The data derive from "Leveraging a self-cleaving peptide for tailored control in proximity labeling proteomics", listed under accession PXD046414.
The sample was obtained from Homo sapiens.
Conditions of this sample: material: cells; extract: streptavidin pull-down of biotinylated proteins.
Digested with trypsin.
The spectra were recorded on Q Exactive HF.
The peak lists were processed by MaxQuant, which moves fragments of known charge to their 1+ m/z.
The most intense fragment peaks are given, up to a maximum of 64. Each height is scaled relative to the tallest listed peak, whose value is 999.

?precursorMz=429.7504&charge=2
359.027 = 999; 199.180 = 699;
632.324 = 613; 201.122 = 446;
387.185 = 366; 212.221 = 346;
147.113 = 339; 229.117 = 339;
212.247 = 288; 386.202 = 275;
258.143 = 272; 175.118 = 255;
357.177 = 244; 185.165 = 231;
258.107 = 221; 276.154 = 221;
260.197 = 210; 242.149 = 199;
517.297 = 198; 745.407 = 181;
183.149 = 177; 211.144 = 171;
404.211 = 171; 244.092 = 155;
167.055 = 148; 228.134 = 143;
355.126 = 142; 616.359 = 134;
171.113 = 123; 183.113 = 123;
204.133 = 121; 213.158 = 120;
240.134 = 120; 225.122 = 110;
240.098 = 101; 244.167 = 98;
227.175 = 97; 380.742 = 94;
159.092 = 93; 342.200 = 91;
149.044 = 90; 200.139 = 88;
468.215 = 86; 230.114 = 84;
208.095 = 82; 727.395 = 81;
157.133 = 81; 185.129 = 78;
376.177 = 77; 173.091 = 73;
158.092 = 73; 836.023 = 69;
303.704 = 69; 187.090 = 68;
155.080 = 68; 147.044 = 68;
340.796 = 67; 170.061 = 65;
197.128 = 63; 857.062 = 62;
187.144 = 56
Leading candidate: LLDIQEK
Match confidence: 75%
Runners-up: IIDIQEK, 25%
Mass alone cannot separate the I and L versions.
Ion assignments under the best match: {"a2": 199.180, "y5": 632.324, "y3-NH3": 387.185, "y1": 147.113, "y3-H2O": 386.202, "y2-H2O": 258.143, "internal DIQ": 357.177, "y2": 276.154, "y4": 517.297, "y6": 745.407, "y3": 404.211, "b2": 227.175, "b3": 342.200, "y6-H2O": 727.395}